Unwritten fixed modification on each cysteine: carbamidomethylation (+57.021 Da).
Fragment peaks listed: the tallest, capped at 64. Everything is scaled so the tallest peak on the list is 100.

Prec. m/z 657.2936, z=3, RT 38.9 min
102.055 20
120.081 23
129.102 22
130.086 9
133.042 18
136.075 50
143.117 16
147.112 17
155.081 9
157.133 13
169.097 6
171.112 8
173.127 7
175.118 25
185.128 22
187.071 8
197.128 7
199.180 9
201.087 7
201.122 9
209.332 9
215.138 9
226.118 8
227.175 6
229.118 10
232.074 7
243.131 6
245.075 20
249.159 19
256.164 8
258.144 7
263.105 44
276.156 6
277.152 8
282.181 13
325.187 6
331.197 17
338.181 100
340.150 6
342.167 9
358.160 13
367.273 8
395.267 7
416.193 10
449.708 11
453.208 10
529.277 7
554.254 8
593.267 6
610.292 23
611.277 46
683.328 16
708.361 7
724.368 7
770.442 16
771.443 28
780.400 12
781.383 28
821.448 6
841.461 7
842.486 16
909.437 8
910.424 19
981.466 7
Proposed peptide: LAACLEGNCAEGLGTN(+0.98)YR
Match confidence: 99%
Modifications: deamidation on N16; Monoisotopic mass: 1968.8670 Da; Backbone bonds with an ion: 13 of 17; Neutral mass: 1968.859 Da; Residues the ladder does not order: L1-A2, E6-C9
What each peak is: 102.055 is Imm-E | 133.042 is Imm-C(cam) | 136.075 is Imm-Y | 157.133 is a2 | 175.118 is y1 | 185.128 is b2 | 256.164 is b3 | 338.181 is y2 | 416.193 is b4 | 453.208 is y3 | 529.277 is b5 | 554.254 is y4 | 593.267 is y5-H2O | 611.277 is y5 | 724.368 is y6 | 781.383 is y7 | 910.424 is y8 | 981.466 is y9

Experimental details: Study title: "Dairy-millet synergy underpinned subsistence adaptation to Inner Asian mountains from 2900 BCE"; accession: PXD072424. The material is from Homo sapiens. Conditions of this sample: material: dental calculus; extract: EDTA demineralization, FASP tryptic digest. The protease used was trypsin. The instrument was Q Exactive HF.